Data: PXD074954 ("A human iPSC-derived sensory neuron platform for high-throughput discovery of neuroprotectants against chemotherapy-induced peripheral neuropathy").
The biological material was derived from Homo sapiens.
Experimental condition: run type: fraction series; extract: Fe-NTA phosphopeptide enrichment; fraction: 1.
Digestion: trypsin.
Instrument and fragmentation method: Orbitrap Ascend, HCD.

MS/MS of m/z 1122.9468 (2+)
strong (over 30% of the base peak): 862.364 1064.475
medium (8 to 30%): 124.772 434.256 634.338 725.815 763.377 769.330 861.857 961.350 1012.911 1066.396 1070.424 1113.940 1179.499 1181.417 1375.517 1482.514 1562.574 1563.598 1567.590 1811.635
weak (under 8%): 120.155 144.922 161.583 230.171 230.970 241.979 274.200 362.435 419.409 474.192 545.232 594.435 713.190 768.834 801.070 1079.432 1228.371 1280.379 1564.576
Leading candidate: (tmtpro)-EAEEGEDDRDSAN(deam)GEDDS (prob. 0.98)
Modified residues: a TMTpro tag on the N-terminus and deamidation on N13 | Chemical formula: C79[13C]7H130N22[15N]2O46 | Share of listed intensity explained: 67% | Cleavages seen: 10 of 17 | From protein: Heterogeneous nuclear ribonucleoproteins C1/C2 (HNRNPC, P07910) | Position in protein: 289-306 | Neutral mass: 2243.879 Da | Residues the ladder does not order: A2-E3, G5-D7, R9-D10, A12-N13, G14-D16
Peak labels:
* 1066.40 = y10
* 1181.42 = y11
* 1482.51 = y14
* 1811.64 = y17
* 434.26 = b1
* 634.34 = b3
* 763.38 = b4
* 1064.48 = b7
* 1179.50 = b8
* 725.82 = b10++
* 769.33 = b11++
* 862.36 = b13++
* 1012.91 = b16++
* 1070.42 = b17++
* 1113.94 = prec-H2O++
* 474.19 = DRDS internal